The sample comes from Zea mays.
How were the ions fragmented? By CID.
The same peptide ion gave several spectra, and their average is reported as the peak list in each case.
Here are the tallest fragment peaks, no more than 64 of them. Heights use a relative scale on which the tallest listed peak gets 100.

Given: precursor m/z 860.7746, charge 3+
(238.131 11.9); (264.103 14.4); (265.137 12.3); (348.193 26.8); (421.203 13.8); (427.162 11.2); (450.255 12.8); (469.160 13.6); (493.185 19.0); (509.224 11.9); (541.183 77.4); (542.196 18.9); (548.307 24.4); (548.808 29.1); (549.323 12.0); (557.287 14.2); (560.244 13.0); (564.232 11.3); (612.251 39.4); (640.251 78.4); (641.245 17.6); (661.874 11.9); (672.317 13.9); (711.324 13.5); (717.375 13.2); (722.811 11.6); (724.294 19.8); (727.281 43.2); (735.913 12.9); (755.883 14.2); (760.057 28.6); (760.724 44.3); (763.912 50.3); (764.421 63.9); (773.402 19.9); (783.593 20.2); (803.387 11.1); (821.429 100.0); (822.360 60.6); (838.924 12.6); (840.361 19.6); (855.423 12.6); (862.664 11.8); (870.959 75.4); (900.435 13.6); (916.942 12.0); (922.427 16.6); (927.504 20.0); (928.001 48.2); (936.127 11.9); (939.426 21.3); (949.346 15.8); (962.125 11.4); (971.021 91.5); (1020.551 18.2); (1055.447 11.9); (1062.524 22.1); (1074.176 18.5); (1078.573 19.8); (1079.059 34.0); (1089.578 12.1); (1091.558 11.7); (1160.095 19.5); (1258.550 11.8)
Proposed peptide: DFYDVSLVDGFNLPVTVRPVN[Deamidated]GR (0.90)
Mods: deamidation on N21
Calculated monoisotopic mass: 2579.3020 Da
Peak annotations:
(238.131 11.9) (unknown); (264.103 14.4) (unknown); (265.137 12.3) (unknown); (348.193 26.8) (unknown); (421.203 13.8) (unknown); (427.162 11.2) (unknown); (450.255 12.8) (y8²⁺); (469.160 13.6) (unknown); (493.185 19.0) (unknown); (509.224 11.9) (unknown); (541.183 77.4) (b4); (542.196 18.9) (b4+i); (548.307 24.4) (y10²⁺); (548.808 29.1) (y10²⁺+i); (549.323 12.0) (unknown); (557.287 14.2) (unknown); (560.244 13.0) (unknown); (564.232 11.3) (unknown); (612.251 39.4) (a5); (640.251 78.4) (b5); (641.245 17.6) (b5+i); (661.874 11.9) (y12²⁺); (672.317 13.9) (unknown); (711.324 13.5) (unknown); (717.375 13.2) (unknown); (722.811 11.6) (unknown); (724.294 19.8) (unknown); (727.281 43.2) (b6); (735.913 12.9) (unknown); (755.883 14.2) (unknown); (760.057 28.6) (unknown); (760.724 44.3) (unknown); (763.912 50.3) (y14²⁺); (764.421 63.9) (y14²⁺+i); (773.402 19.9) (y21³⁺); (783.593 20.2) (unknown); (803.387 11.1) (unknown); (821.429 100.0) (y15²⁺); (822.360 60.6) (b7-H2O); (838.924 12.6) (unknown); (840.361 19.6) (b7); (855.423 12.6) (unknown); (862.664 11.8) (unknown); (870.959 75.4) (y16²⁺); (900.435 13.6) (unknown); (916.942 12.0) (unknown); (922.427 16.6) (unknown); (927.504 20.0) (y17²⁺); (928.001 48.2) (unknown); (936.127 11.9) (unknown); (939.426 21.3) (b8); (949.346 15.8) (unknown); (962.125 11.4) (unknown); (971.021 91.5) (y18²⁺); (1020.551 18.2) (y19²⁺); (1055.447 11.9) (unknown); (1062.524 22.1) (unknown); (1074.176 18.5) (unknown); (1078.573 19.8) (y10-NH3); (1079.059 34.0) (unknown); (1089.578 12.1) (unknown); (1091.558 11.7) (unknown); (1160.095 19.5) (unknown); (1258.550 11.8) (b11)